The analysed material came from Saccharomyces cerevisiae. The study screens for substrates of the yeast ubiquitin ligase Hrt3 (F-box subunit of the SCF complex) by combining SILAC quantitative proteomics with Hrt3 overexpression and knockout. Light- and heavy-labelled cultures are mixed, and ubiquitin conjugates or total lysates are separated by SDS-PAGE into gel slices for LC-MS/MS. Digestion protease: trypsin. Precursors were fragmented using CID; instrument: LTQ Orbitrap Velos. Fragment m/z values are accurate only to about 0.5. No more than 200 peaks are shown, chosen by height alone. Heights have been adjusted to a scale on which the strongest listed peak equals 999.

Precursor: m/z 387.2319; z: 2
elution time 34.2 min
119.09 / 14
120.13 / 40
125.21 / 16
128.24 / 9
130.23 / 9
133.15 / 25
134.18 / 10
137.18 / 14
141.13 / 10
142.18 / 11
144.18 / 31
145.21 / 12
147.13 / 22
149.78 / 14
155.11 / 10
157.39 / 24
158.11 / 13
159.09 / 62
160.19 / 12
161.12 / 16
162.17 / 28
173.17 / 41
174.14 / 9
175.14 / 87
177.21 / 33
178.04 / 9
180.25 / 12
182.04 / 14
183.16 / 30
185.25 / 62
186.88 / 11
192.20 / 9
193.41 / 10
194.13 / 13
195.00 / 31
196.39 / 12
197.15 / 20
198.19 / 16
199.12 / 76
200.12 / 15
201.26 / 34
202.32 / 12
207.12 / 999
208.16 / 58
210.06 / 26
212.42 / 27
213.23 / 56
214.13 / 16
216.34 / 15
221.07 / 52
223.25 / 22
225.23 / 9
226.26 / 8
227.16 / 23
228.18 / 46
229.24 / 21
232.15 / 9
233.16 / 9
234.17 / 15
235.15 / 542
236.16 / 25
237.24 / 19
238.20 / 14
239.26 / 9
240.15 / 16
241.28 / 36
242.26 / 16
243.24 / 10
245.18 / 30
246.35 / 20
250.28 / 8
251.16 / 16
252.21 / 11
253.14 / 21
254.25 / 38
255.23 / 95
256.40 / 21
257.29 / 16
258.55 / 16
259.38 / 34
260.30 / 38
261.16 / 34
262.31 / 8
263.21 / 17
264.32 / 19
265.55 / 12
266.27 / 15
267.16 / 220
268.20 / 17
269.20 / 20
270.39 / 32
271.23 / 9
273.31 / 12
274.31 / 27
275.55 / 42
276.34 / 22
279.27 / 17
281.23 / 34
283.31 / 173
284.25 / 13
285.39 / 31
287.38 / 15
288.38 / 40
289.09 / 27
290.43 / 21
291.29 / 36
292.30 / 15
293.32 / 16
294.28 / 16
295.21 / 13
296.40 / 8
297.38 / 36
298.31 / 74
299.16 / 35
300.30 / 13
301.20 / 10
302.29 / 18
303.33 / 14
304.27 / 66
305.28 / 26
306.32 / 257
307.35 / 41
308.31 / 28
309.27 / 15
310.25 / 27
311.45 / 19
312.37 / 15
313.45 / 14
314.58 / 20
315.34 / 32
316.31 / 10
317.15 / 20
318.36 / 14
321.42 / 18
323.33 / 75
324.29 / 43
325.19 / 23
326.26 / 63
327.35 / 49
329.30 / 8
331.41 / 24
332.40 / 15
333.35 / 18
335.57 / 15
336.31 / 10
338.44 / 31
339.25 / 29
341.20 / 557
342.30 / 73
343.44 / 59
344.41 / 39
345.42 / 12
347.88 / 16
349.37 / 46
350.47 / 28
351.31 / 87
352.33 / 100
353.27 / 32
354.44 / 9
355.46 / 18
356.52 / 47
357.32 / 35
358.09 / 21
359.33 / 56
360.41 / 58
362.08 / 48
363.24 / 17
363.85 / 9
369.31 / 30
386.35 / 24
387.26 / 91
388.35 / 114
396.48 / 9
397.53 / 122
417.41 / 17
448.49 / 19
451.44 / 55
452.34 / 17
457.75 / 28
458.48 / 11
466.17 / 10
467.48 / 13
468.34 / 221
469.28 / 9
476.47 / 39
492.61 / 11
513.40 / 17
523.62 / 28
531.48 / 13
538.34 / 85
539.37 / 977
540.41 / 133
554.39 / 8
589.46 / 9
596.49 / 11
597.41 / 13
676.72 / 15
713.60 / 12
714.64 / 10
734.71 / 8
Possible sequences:
* SFAAVIR(+10.01), 0.99
Mods: a heavy SILAC label on R7; Monoisotopic mass: 772.4471 Da; Precursor mass error: +2.8 ppm; Protein match: Squalene synthase ERG9 (ERG9, P29704); Location: 52-58; Taxon: Saccharomyces cerevisiae; Measured neutral mass: 772.449 Da; Order taken from the database: S1-F2
Ion assignments: imm(F) at 120.13, y1 at 185.25, a2 at 207.12, b2 at 235.15, y2 at 298.31, b3 at 306.32, y3 at 397.53, y4 at 468.34, y4 isotope at 469.28, y5 at 539.37, y5 isotope at 540.41